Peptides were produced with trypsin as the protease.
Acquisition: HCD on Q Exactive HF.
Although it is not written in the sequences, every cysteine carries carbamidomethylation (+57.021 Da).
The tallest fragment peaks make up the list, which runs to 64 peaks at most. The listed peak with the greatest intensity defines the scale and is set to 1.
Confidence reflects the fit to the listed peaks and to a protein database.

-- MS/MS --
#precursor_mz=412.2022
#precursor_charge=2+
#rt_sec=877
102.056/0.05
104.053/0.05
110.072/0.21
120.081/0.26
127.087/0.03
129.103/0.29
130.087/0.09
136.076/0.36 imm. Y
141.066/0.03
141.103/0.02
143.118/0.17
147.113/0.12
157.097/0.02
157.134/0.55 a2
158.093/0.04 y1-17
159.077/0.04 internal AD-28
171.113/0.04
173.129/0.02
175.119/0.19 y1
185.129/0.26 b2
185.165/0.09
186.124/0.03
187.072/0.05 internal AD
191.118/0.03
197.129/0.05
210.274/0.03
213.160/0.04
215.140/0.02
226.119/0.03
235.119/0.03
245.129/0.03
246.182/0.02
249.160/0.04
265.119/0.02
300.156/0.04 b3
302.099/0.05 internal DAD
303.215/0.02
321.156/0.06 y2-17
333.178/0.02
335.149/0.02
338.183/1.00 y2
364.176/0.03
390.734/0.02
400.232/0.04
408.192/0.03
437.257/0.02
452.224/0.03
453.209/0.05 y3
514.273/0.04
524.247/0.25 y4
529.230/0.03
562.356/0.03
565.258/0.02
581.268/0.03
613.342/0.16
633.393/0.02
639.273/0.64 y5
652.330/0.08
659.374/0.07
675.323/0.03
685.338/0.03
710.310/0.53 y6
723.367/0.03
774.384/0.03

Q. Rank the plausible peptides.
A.
#1 LADADYR (firm, 99%)

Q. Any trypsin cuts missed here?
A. None were missed.

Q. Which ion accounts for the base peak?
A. It is y2 at m/z 338.183: the last 2 residues (YR), charge 1+.